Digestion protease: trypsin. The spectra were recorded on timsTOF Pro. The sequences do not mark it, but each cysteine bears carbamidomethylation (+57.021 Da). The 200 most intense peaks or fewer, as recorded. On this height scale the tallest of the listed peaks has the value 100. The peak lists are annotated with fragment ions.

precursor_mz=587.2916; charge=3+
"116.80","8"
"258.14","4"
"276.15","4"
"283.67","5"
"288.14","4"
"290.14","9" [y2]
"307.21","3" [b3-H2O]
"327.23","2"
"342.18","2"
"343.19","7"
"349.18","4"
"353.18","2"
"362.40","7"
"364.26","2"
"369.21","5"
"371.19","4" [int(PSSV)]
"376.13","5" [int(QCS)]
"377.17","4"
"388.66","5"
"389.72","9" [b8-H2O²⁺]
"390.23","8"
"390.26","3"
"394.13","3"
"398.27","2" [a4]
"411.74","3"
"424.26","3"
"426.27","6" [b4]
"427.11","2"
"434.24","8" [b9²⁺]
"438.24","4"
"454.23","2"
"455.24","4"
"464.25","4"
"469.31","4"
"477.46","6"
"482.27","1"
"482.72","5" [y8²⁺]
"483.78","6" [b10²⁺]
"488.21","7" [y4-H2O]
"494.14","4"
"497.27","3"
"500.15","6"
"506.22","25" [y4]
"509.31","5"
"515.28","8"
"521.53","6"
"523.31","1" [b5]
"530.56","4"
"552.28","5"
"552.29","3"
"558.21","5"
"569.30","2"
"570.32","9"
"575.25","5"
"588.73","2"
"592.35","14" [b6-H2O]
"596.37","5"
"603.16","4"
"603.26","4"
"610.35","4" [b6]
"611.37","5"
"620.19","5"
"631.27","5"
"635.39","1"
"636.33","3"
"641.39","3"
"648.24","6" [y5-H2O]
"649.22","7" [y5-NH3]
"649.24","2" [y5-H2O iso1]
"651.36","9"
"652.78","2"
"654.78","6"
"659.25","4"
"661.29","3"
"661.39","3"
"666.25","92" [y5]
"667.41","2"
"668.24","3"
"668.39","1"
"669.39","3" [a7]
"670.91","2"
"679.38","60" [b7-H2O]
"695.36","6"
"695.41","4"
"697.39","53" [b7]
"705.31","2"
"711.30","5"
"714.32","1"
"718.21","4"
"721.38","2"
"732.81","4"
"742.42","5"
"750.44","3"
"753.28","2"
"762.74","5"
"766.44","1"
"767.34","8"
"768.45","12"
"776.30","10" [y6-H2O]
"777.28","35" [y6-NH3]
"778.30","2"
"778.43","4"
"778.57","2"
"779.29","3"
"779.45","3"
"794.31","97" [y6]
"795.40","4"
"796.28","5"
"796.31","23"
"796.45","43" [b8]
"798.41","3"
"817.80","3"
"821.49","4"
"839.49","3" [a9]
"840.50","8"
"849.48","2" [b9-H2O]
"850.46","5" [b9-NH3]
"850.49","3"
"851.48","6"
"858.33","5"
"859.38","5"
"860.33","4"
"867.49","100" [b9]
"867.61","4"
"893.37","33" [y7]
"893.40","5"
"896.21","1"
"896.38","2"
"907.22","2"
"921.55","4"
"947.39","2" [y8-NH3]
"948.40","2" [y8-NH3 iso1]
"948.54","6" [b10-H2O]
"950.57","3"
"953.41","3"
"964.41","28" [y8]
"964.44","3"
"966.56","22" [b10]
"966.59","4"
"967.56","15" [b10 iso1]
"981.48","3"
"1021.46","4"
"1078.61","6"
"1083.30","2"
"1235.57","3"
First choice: KPVTPSSVAVQCSEDR
Match probability: 0.99
Modified residues: only the fixed ones
Calculated mass: 1758.8570 Da
Error: -2.3 ppm
Cleavages seen: 10 of 15
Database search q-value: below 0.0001
Observed mass: 1758.853 Da